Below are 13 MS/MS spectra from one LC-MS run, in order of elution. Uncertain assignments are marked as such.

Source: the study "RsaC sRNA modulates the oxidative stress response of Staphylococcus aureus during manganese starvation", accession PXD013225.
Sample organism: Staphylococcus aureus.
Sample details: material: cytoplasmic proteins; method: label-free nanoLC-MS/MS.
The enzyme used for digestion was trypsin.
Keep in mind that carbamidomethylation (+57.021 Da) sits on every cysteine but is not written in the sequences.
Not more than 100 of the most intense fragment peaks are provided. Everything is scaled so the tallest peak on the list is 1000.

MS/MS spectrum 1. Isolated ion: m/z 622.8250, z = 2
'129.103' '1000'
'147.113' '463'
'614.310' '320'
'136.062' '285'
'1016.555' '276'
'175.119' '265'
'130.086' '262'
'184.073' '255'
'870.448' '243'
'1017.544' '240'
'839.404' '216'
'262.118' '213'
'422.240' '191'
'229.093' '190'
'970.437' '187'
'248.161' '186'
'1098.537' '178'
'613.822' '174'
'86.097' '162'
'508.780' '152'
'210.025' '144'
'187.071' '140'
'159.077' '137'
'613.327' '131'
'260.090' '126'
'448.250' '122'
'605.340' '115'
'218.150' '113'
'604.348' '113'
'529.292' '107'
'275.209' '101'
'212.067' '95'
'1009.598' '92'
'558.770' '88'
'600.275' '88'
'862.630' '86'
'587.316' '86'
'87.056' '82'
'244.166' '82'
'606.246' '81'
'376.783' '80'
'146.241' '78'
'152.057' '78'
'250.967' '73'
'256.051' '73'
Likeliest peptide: NNPERVEMKK (90%)
Formula: C51H89N17O17S | Bonds covered: 4 of 9 | Protein: Large ribosomal subunit protein bL33A (rpmG1, P66227) | Residues: 25-34
Marked peaks:
87.056  a1
129.103  y1-H2O
130.086  y1-NH3
147.113  y1
212.067  b2-NH3
229.093  b2
275.209  y2
508.780  y8(2+)
613.822  precursor-H2O(2+)
614.310  precursor-NH3(2+)
839.404  b7
970.437  b8
1016.555  y8
1098.537  b9

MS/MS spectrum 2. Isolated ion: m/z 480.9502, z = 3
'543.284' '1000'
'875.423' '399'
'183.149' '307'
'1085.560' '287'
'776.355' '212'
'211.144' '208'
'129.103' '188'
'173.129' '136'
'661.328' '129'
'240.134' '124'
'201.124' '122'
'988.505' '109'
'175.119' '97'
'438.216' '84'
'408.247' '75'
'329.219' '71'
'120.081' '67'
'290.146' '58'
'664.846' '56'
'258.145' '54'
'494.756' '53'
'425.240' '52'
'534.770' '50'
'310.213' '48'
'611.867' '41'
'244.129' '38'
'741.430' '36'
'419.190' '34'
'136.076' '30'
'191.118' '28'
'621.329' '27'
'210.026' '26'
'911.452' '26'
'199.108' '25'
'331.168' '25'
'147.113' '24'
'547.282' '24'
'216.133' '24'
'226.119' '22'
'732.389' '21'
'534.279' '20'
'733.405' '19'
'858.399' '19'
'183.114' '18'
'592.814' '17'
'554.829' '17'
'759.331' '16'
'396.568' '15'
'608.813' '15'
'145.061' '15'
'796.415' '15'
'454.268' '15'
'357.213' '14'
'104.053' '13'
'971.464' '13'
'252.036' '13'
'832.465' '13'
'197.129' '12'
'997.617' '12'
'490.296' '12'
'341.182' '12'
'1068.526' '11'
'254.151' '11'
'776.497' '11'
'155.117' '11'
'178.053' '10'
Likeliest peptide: FAPQKKPVQIER (90%)
Formula: C66H109N19O17 | Bonds covered: 4 of 11 | Protein: Glutathione peroxidase homolog BsaA (bsaA, P64290) | Residues: 141-152
Marked peaks:
120.081  imm. F
175.119  y1
191.118  a2
408.247  y10(3+)
490.296  y8-H2O(2+)
554.829  y9-NH3(2+)
611.867  y10(2+)
741.430  y6
997.617  y8
Probable co-eluting peptide: ISGVPIVDNKEDR [z=3] - b2 201.124, b3 258.145, y2 290.146, b4 357.213, y3 419.190, b5 454.268, y4 547.282, y5 661.328, y6 776.355, y7 875.423, y8 988.505, y9 1085.560

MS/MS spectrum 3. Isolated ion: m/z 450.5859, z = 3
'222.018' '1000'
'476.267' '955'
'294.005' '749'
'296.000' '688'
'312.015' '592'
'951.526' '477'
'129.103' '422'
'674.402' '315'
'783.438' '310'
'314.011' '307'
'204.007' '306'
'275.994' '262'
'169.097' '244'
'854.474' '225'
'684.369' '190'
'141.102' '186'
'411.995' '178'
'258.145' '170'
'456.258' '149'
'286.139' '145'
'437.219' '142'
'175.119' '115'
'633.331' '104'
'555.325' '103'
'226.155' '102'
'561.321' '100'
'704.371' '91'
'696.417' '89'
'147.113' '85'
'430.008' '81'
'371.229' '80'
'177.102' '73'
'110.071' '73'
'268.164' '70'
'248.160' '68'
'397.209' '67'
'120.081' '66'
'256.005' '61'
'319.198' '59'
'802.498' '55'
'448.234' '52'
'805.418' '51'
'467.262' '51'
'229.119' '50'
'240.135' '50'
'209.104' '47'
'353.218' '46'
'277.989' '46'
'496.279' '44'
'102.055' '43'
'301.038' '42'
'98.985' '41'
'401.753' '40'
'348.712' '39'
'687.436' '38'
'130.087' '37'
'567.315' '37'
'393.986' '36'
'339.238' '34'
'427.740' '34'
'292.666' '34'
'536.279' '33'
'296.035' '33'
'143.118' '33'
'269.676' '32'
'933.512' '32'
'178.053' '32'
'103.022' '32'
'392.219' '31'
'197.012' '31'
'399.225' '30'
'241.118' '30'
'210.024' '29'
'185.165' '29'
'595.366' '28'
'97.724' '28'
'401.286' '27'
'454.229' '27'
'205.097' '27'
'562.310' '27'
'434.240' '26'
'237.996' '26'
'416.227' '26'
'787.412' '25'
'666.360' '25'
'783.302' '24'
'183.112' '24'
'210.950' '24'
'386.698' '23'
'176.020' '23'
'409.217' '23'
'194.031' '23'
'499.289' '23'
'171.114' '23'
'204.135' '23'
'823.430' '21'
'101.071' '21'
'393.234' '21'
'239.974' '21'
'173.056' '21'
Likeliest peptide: KFKEIAAEQGTK (90%)
Formula: C60H100N16O19 | Bonds covered: 5 of 11
Marked peaks:
101.071  imm. Q
102.055  imm. E
120.081  imm. F
129.103  y1-H2O
130.087  y1-NH3
147.113  y1
248.160  y2
409.217  y8(2+)
633.331  y6
704.371  y7

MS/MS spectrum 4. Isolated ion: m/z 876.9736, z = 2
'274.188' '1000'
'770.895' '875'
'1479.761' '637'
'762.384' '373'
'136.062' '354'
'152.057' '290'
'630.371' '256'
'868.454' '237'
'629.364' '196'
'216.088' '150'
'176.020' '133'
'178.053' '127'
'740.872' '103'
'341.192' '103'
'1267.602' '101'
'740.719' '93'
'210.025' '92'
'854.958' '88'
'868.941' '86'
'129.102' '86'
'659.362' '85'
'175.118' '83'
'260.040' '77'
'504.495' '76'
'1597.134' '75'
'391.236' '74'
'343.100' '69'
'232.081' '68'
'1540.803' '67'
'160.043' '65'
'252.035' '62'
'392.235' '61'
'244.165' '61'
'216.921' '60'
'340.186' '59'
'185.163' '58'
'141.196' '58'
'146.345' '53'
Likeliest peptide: LVPGEGNITVNNRDVR (90%)
Formula: C73H125N25O25 | Bonds covered: 4 of 15 | Protein: Small ribosomal subunit protein uS9 (rpsI, P66645) | Residues: 21-36
Marked peaks:
175.118  y1
185.163  a2
274.188  y2
659.362  y5
762.384  y14-NH3(2+)
770.895  y14(2+)
868.454  precursor-NH3(2+)
1479.761  b14
1540.803  y14

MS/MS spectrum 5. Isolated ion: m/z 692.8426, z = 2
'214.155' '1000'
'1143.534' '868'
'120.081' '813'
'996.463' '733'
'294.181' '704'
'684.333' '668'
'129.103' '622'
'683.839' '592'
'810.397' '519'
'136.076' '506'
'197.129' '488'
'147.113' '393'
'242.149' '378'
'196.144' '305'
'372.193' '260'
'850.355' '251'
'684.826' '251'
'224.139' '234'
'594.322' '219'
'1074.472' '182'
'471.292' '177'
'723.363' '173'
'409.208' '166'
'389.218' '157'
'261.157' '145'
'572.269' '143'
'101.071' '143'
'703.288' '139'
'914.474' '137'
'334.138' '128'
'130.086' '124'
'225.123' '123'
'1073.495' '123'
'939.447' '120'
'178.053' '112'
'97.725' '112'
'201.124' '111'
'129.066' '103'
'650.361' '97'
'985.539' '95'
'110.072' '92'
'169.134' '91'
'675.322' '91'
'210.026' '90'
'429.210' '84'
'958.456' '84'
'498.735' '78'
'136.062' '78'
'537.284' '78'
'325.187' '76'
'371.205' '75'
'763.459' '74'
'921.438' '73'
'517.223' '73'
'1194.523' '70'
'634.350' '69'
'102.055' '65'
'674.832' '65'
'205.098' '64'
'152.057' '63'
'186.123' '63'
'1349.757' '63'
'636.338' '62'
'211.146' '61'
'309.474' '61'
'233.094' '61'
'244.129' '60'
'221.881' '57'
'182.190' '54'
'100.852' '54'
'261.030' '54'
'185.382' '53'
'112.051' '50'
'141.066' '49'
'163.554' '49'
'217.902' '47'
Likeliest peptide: QLFGESEGKDFK (99%)
Formula: C62H93N15O21 | Bonds covered: 9 of 11 | Protein: Glucose-6-phosphate isomerase (pgi, P64194) | Residues: 281-292
Marked peaks:
101.071  a1
102.055  imm. E
120.081  imm. F
129.103  y1-H2O
130.086  y1-NH3
147.113  y1
186.123  internal GK
205.098  internal FG
214.155  a2
224.139  b2-H2O
225.123  b2-NH3
242.149  b2
244.129  internal KD
294.181  y2
334.138  internal FGE
371.205  b3-H2O
372.193  b3-NH3
389.218  b3
409.208  y3
429.210  b4-NH3
498.735  y9(2+)
572.269  y10(2+)
594.322  y5
683.839  precursor-H2O(2+)
684.333  precursor-NH3(2+)
723.363  y6
810.397  y7
921.438  y8-H2O
939.447  y8
958.456  b9-H2O
996.463  y9
1073.495  b10-H2O
1074.472  b10-NH3
1143.534  y10

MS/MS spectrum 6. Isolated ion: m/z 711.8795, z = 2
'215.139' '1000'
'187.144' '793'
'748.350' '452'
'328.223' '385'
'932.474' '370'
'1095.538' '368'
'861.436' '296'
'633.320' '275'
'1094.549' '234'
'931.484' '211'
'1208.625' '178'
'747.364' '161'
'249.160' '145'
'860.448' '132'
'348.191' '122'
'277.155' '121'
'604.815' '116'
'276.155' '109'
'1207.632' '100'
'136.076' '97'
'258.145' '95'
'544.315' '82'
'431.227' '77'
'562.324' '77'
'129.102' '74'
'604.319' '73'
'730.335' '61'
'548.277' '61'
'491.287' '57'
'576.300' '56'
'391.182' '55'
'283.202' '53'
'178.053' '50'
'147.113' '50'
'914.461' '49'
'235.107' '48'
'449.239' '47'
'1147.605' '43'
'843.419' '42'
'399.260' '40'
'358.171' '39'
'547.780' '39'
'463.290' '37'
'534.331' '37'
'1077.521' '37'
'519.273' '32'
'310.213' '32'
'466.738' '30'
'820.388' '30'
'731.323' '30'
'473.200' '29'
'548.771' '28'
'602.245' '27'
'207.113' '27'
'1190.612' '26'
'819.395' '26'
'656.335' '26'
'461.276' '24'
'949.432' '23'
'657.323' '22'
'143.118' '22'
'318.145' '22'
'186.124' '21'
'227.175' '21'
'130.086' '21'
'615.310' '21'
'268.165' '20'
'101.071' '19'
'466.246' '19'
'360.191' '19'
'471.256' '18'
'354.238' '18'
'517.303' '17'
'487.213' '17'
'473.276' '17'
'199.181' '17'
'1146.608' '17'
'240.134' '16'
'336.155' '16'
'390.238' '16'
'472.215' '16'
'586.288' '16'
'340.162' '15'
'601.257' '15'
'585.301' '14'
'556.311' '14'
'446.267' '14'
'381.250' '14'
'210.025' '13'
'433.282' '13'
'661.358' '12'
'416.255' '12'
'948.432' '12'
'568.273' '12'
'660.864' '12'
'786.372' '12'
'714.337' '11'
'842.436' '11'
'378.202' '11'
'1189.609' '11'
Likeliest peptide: IYNEIDEALKSK (50%); YGKITINLEDEK (5%)
More than one sequence is compatible with the scan.
Marked peaks for the first candidate:
129.102  y1-H2O
130.086  y1-NH3
136.076  imm. Y
147.113  y1
249.160  a2
277.155  b2
615.310  b5-H2O
633.320  b5
730.335  b6-H2O
731.323  b6-NH3
748.350  b6
948.432  b8
1146.608  y10
1189.609  b10

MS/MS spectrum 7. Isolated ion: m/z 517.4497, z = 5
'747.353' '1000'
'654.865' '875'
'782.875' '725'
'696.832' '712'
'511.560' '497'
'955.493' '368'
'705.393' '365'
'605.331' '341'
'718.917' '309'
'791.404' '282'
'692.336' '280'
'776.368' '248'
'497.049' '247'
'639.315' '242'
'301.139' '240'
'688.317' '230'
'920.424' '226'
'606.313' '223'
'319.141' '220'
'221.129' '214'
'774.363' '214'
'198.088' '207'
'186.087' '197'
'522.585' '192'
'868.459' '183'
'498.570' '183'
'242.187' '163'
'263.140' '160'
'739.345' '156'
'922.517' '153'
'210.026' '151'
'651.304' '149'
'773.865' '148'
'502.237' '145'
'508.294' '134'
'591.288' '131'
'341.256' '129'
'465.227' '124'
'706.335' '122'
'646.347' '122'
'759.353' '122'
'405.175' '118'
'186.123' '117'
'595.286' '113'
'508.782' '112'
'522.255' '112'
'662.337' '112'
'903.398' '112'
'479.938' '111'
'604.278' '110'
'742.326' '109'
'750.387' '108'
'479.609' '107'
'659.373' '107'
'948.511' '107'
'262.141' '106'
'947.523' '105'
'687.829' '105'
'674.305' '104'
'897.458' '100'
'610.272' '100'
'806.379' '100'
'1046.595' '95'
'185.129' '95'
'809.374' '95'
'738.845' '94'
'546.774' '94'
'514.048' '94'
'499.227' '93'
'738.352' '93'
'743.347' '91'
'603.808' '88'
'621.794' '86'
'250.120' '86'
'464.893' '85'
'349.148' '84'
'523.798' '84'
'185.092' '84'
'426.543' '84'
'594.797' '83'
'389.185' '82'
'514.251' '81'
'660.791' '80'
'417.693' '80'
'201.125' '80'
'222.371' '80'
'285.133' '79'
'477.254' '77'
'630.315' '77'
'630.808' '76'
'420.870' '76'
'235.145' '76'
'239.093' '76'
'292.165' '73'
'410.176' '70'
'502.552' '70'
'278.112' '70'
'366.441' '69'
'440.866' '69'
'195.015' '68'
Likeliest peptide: GSANYKANNVATDANHSYTSRVDK (99%)
Formula: C107H167N35O40 | Bonds covered: 13 of 23 | Protein: UPF0478 protein SAV1739 (SAV1739, Q99TC5) | Residues: 140-163
Marked peaks:
186.087  internal AN
198.088  b3-H2O
250.120  internal NY-CO
262.141  y2
278.112  internal NY
292.165  internal YK
426.543  y11(3+)
464.893  y12(3+)
465.227  y12(3+) isotope
498.570  y13(3+)
514.048  precursor-NH3(5+)
514.251  precursor-NH3(5+) isotope
522.255  y14(3+)
522.585  y14(3+) isotope
546.774  y9(2+)
594.797  y10-H2O(2+)
595.286  y10-NH3(2+)
603.808  y10(2+)
604.278  b6-NH3
630.315  y11-H2O(2+)
630.808  y11-NH3(2+)
639.315  y11(2+)
687.829  y12-H2O(2+)
688.317  y12-NH3(2+)
692.336  b7
696.832  y12(2+)
705.393  y6
738.352  y13-H2O(2+)
738.845  y13-NH3(2+)
739.345  y13-NH3(2+) isotope
747.353  y13(2+)
773.865  y14-H2O(2+)
774.363  y14-NH3(2+)
782.875  y14(2+)
806.379  b8
868.459  y7
903.398  b9-NH3
920.424  b9
955.493  y8

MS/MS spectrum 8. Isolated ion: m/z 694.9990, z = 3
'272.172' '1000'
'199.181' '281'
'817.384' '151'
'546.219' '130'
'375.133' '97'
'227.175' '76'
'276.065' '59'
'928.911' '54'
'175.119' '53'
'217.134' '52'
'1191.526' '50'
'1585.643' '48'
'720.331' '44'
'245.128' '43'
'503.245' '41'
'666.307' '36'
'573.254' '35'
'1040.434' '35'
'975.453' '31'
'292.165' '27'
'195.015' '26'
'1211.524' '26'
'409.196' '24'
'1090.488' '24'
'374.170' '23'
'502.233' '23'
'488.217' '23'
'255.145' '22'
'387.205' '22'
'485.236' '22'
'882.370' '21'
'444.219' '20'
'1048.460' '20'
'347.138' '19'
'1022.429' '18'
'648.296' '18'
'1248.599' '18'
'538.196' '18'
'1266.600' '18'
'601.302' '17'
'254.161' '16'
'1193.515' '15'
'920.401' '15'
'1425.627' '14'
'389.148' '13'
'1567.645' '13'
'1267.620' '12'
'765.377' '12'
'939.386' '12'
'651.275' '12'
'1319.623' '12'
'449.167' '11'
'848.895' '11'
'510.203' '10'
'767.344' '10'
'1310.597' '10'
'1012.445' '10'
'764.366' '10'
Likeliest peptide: LICDVYKTDGTPFEGDPR (99%)
Formula: C91H139N23O31S | Bonds covered: 14 of 17
Marked peaks:
175.119  y1
199.181  a2
217.134  internal PF-CO
227.175  b2
245.128  internal PF
254.161  y2-H2O
255.145  y2-NH3
272.172  y2
276.065  internal CD
292.165  internal YK
374.170  internal PFE
375.133  internal CDV
387.205  b3
389.148  internal ICD
409.196  y7(2+)
444.219  y4
449.167  internal FEGD
488.217  internal ICDV
502.233  b4
538.196  internal CDVY
546.219  internal PFEGD
601.302  b5
720.331  y6
764.366  b6
817.384  y7
848.895  b15(2+)
920.401  y16-NH3(2+)
928.911  y16(2+)
975.453  y9
1090.488  y10
1191.526  y11
1248.599  b11-H2O
1266.600  b11
1319.623  y12

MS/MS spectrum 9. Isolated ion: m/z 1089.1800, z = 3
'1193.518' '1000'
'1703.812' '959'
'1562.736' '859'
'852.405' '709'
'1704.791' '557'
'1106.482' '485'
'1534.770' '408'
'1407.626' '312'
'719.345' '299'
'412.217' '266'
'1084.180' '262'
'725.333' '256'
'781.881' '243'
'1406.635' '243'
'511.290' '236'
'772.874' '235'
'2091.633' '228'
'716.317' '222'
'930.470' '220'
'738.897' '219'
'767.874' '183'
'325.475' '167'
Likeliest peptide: DGEDFKRPSSVSGSIPSINVSGSQDNNTTNR (60%)
Marked peaks:
511.290  internal PSINV
716.317  b14-H2O(2+)
719.345  y6
725.333  b14(2+)
772.874  b15-H2O(2+)
781.881  b15(2+)
852.405  y16(2+)
930.470  b18(2+)
1106.482  y10
1193.518  y11
1406.635  y13
1407.626  y13 isotope
1562.736  b15
1703.812  y16

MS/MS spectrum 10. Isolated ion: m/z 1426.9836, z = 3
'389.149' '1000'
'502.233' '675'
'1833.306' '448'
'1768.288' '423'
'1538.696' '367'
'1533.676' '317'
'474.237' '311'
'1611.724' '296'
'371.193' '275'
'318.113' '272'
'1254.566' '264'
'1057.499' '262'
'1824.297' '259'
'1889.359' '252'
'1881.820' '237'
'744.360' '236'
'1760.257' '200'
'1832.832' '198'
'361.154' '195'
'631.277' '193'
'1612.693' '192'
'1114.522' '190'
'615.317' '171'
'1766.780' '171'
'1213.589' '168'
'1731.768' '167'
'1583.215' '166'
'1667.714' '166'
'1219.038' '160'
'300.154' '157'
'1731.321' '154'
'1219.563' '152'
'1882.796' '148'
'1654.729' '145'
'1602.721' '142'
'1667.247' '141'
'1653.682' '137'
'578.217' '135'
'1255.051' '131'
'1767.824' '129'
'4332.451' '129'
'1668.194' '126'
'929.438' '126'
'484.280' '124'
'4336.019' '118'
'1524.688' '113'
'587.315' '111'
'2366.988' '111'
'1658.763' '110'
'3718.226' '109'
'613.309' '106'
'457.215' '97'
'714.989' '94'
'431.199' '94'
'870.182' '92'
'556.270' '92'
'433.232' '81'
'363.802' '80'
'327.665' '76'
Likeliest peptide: MADAILEGQQGVSNEEVAAEQNIDLDEKEKSEETEATEE (90%)
Formula: C174H280N46O77S | Bonds covered: 15 of 38 | Protein: Small ribosomal subunit protein uS2 (rpsB, P66543) | Residues: 217-255
Marked peaks:
300.154  internal DAI
318.113  b3
361.154  a4
371.193  internal ADAI
389.149  b4
474.237  a5
502.233  b5
615.317  b6
744.360  b7
929.438  b9
1057.499  b10
1114.522  b11
1213.589  b12
1219.038  y21(2+)
1254.566  y22(2+)
1524.688  y27-H2O(2+)
1533.676  y27(2+)
1538.696  y13
1583.215  y28(2+)
1602.721  y29-H2O(2+)
1611.724  y29(2+)
1653.682  y14
1654.729  b16-H2O
1667.247  y30-NH3(2+)
1766.780  y15
1768.288  y32(2+)
1824.297  y33-NH3(2+)
1832.832  y33(2+)
1881.820  y16
1889.359  y34(2+)

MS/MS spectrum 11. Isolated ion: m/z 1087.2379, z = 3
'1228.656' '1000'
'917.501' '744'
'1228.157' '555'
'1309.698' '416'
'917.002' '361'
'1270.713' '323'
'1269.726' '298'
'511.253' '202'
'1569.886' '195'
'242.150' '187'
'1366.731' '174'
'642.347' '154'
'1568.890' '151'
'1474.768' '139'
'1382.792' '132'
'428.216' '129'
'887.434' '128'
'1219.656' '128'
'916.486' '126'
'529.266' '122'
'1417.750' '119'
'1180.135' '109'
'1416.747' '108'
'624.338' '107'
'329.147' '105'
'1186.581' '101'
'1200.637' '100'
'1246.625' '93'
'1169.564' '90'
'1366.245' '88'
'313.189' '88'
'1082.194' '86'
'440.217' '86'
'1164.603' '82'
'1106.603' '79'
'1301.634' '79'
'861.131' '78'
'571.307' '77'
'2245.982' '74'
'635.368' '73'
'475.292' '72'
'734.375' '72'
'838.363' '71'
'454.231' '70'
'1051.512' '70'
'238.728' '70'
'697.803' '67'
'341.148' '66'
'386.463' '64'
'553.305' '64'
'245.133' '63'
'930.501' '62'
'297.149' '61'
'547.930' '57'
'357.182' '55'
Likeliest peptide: VAAADTIYPFTQAENVWLPNKNDIIEKAK (90%)
Formula: C149H231N37O45 | Bonds covered: 10 of 28
Marked peaks:
242.150  b3
313.189  b4
329.147  internal QAE
428.216  b5
475.292  y4
511.253  b6-H2O
529.266  b6
624.338  b7-H2O
635.368  y11(2+)
642.347  b7
1219.656  y21-NH3(2+)
1228.157  y21(2+)
1228.656  y21(2+) isotope
1269.726  y11
1309.698  y22(2+)
1366.245  y23(2+)
1382.792  y12
1416.747  y24(2+)
1568.890  y13
1569.886  y13 isotope

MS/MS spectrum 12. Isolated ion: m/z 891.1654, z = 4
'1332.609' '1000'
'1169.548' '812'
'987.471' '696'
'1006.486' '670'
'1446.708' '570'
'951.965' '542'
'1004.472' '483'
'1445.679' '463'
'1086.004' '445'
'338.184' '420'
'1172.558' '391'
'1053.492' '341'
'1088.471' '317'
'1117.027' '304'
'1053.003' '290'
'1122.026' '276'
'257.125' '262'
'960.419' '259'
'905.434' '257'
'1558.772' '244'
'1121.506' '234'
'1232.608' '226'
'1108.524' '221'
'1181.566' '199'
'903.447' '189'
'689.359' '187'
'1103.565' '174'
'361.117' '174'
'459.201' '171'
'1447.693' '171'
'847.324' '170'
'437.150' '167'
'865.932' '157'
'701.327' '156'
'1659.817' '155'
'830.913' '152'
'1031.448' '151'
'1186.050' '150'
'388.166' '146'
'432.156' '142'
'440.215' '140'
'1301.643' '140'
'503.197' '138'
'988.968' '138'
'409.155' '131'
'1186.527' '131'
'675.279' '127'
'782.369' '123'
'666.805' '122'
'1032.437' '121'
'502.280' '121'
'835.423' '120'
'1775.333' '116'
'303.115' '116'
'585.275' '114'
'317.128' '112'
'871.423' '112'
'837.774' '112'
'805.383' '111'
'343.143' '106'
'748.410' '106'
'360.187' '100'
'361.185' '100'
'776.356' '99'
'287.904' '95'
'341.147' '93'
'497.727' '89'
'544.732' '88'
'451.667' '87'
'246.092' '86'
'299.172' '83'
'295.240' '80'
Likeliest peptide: AAMNADTDGLAGLQQMAGDATLLYYTTDEAKEGR (99%)
Formula: C149H237N41O56S2 | Bonds covered: 21 of 33 | Protein: 1,4-dihydroxy-2-naphthoyl-CoA synthase (menB, Q99V48) | Residues: 222-255
Marked peaks:
246.092  internal MN
257.125  internal QQ
299.172  internal GLQ
317.128  internal AMN
361.185  y3
388.166  b4
432.156  internal MNAD
440.215  internal LYY
459.201  b5
585.275  y10(2+)
666.805  y11(2+)
675.279  b7
689.359  y6
847.324  b9
865.932  y15(2+)
905.434  y8
951.965  y17(2+)
960.419  b10
987.471  y18(2+)
1006.486  y9
1031.448  b11
1053.003  y19(2+)
1088.471  b12
1108.524  y20-NH3(2+)
1117.027  y20(2+)
1169.548  y10
1172.558  y21-NH3(2+)
1301.643  y24(2+)
1332.609  y11
1445.679  y12
1558.772  y13
1659.817  y14

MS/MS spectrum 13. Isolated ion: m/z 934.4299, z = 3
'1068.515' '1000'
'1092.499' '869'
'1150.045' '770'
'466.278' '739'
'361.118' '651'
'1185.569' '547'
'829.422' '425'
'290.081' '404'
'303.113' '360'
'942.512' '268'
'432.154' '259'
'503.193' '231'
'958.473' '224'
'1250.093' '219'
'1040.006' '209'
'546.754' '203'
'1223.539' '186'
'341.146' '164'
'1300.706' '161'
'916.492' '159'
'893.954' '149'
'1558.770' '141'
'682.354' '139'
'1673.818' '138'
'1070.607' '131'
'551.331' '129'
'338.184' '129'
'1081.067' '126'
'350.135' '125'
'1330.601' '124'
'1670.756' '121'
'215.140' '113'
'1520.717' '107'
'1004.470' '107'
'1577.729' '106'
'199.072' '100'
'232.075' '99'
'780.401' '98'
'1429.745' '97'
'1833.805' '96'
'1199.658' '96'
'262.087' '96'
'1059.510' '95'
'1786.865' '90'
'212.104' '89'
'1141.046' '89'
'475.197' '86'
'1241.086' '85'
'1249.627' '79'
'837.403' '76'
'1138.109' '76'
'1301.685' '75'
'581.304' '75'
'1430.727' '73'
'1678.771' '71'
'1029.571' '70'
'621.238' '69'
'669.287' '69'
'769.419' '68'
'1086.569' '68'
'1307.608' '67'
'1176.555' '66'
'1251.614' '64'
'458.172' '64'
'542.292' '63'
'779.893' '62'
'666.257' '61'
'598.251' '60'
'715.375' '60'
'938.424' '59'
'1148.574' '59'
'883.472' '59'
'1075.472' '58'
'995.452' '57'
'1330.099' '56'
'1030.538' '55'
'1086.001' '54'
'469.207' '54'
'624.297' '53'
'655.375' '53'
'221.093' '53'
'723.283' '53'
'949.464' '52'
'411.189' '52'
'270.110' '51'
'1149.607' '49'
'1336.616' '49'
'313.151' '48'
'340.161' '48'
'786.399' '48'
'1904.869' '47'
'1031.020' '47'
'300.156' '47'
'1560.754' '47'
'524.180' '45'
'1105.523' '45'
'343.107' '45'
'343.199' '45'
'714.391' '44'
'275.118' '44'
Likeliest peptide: AACEAYGYELDEETEKIFTDYRK (99%)
Formula: C123H181N29O44S | Bonds covered: 19 of 22 | Protein: Formate acetyltransferase (pflB, Q99WZ7) | Residues: 121-143
Marked peaks:
221.093  internal YG
232.075  internal AC
262.087  internal CE-CO
275.118  a3
290.081  internal CE
303.113  b3
343.107  internal ACE-H2O
350.135  internal GYE
361.118  internal ACE
432.154  b4
466.278  y3
475.197  a5
503.193  b5
524.180  internal CEAY
581.304  y4
666.257  b6
682.354  y5
715.375  y11(2+)
723.283  b7
779.893  y12(2+)
780.401  y12(2+) isotope
829.422  y6
837.403  y13(2+)
893.954  y14(2+)
942.512  y7
949.464  y15-H2O(2+)
958.473  y15(2+)
1040.006  y16(2+)
1059.510  y17-H2O(2+)
1068.515  y17(2+)
1070.607  y8
1141.046  y18-H2O(2+)
1150.045  y18(2+)
1176.555  y19-H2O(2+)
1185.569  y19(2+)
1199.658  y9
1241.086  y20-H2O(2+)
1250.093  y20(2+)
1300.706  y10
1330.099  y21(2+)
1330.601  y21(2+) isotope
1429.745  y11
1558.770  y12
1673.818  y13
1786.865  y14
Probable co-eluting peptide: ALAQSAINFIGMGVSGGEIGALTGPSLMPGGQEEAYNK [z=4] - b6 542.292, y5 624.297, b8 769.419, b9 916.492, y8 938.424, y9 995.452, b10 1029.571, y10 1092.499, y11 1223.539, y14 1520.717, y15 1577.729, y16 1678.771